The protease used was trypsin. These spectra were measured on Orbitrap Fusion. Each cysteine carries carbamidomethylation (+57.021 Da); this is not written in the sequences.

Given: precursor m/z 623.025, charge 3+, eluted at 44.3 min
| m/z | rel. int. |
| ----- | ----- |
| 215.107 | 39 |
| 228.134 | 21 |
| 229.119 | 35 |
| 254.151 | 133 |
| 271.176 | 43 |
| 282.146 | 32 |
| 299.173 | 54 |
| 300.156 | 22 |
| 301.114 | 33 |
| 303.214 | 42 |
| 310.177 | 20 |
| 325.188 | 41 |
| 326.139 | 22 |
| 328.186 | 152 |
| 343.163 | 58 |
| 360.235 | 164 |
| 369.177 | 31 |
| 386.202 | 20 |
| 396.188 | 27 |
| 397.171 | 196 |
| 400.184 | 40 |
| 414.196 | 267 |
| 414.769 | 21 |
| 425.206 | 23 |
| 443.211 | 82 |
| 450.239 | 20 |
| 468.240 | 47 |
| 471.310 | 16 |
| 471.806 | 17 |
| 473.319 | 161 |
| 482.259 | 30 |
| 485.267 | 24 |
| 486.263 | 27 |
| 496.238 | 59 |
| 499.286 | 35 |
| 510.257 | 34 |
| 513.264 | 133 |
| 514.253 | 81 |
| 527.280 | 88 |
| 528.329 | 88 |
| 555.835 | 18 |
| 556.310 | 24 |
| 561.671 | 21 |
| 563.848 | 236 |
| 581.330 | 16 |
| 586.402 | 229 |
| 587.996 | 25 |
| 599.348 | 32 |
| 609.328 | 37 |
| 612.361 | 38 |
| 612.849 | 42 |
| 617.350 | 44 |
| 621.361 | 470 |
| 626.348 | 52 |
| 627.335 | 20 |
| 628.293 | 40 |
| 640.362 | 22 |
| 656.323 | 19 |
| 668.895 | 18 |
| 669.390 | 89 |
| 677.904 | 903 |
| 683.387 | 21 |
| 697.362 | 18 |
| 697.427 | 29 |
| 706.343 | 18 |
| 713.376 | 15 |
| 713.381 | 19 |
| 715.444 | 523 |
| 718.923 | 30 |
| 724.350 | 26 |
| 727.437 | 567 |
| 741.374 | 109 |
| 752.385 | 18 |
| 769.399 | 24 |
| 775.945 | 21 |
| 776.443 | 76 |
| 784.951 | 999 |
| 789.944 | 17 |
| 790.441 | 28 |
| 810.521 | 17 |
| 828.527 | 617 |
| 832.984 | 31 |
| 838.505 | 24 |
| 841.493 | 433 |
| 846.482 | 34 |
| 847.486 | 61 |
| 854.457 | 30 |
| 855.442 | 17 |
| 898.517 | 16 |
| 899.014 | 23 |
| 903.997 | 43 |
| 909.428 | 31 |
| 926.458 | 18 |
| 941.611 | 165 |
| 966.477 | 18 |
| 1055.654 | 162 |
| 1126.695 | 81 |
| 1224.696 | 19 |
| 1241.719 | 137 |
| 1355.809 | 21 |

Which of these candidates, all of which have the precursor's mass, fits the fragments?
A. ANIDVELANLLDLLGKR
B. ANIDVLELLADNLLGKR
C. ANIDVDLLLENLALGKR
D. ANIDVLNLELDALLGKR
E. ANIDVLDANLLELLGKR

Answer: E, ANIDVLDANLLELLGKR. Looking at matched b and y ions, we get 12 for A, 15 for B, 16 for C, 15 for D and 26 for E.

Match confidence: 0.99
Annotated peaks: y2 (303.214), y3 (360.235), y4 (473.319), y5 (586.402), y6 (715.444), y7 (828.527), y7++ (414.769), y8 (941.611), y8++ (471.310), y9 (1055.654), y9++ (528.329), y10 (1126.695), y10++ (563.848), y11 (1241.719), y11++ (621.361), y12++ (677.904), y13++ (727.437), y14++ (784.951), y15++ (841.493), y16++ (898.517), y16+++ (599.348), b3 (299.173), b4 (414.196), b5 (513.264), b6 (626.348), b7 (741.374), b9 (926.458), y6-H2O (697.427), y7-H2O (810.521), y11-NH3 (1224.696), y11-H2O++ (612.361), y11-NH3++ (612.849), y12-H2O++ (668.895), y12-NH3++ (669.390), y13-NH3++ (718.923), y14-H2O++ (775.945), y14-NH3++ (776.443), y15-NH3++ (832.984), b3-NH3 (282.146), b4-H2O (396.188), b4-NH3 (397.171), b5-NH3 (496.238), b6-NH3 (609.328), b7-NH3 (724.350), b9-NH3 (909.428), a3 (271.176), a4 (386.202), a5 (485.267), a7 (713.381), p-NH3+++ (617.350), int(NI) (228.134), int(ID) (229.119), int(LDA) (300.156), int(DAN) (301.114), int(IDV) (328.186), int(NID) (343.163), int(DVLD) (443.211), y16++ isotope (899.014)